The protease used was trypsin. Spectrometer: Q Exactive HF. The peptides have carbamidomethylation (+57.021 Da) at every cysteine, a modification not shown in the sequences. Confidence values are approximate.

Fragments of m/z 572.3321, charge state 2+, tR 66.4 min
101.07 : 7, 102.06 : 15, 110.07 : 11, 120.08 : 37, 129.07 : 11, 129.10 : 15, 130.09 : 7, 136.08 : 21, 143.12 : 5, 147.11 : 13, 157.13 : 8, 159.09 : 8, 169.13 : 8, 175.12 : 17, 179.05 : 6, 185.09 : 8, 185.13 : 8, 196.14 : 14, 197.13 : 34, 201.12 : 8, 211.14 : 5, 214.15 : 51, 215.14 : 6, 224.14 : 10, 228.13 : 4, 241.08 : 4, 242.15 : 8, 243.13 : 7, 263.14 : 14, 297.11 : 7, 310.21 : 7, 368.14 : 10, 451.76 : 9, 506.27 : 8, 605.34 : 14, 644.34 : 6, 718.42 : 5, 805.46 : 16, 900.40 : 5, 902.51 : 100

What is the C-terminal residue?
The residue is arginine (R).

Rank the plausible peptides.
1. QIPSIVSMLR [99%]

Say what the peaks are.
101.07 is a1; 175.12 is y1; 185.09 is int. PS; 201.12 is int. SI; 211.14 is int. IP; 214.15 is a2; 224.14 is b2-H2O; 242.15 is b2; 451.76 is y8++; 506.27 is y4; 605.34 is y5; 718.42 is y6; 805.46 is y7; 902.51 is y8

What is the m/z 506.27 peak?
The ion y4 gives the peak at m/z 506.27; it corresponds to the last 4 residues (SMLR), charge 1+.

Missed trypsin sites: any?
Missed sites: 0.

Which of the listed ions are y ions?
y1, y4, y5, y6, y7 and y8.